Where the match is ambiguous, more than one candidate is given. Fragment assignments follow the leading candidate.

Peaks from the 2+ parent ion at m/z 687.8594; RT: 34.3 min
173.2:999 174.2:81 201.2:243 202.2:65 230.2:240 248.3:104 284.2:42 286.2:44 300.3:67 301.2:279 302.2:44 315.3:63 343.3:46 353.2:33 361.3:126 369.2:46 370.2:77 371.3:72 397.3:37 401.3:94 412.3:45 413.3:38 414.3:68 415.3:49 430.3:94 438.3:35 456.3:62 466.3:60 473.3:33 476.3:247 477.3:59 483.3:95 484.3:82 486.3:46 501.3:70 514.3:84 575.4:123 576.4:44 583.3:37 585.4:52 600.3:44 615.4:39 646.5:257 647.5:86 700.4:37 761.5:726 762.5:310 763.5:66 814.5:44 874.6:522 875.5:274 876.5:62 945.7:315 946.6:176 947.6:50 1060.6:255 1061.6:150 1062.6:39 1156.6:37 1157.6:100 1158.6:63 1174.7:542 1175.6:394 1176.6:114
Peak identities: y2 +TK at 248.3; y3 +L at 361.3; y4 +D at 476.3; y5 +V at 575.4; y6 +A at 646.5; y7 +D at 761.5; y8 +I at 874.6; y9 +A at 945.7; y10 +D at 1060.6; y11 +N at 1174.7; b2 +SI at 201.2; b3 +N at 315.3; b4 +D at 430.3; b5 +A at 501.3; y2-H2O at 230.2; y3-H2O at 343.3; y11-H2O at 1156.6; y11-NH3 at 1157.6; b4-H2O at 412.3; b5-H2O at 483.3; a2 at 173.2; y4 iso1 at 477.3; y5 iso1 at 576.4; y6 iso1 at 647.5; y7 iso1 at 762.5; y8 iso1 at 875.5; y9 iso1 at 946.6; y10 iso1 at 1061.6; y11-NH3 iso1 at 1158.6; y11 iso1 at 1175.6
Sequence: SINDAIDAVDLTK, almost certain, 99%
Molecular formula: C58H99N15O23 | Bonds covered: 10 of 12 | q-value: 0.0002 | Stretches of unproven order: S1-I2, T12-K13

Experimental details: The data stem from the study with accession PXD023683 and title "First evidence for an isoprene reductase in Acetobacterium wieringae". Sample conditions: organism: enrichment culture (Acetobacterium wieringae and Comamonas sp.); material: cells; medium: H2/bicarbonate minimal medium; treatment: no isoprene; time: 10 days. The proteins had been digested by trypsin. The spectra come from Orbitrap Fusion Lumos, and fragmentation was by HCD. Fragment tolerance: 0.5 m/z.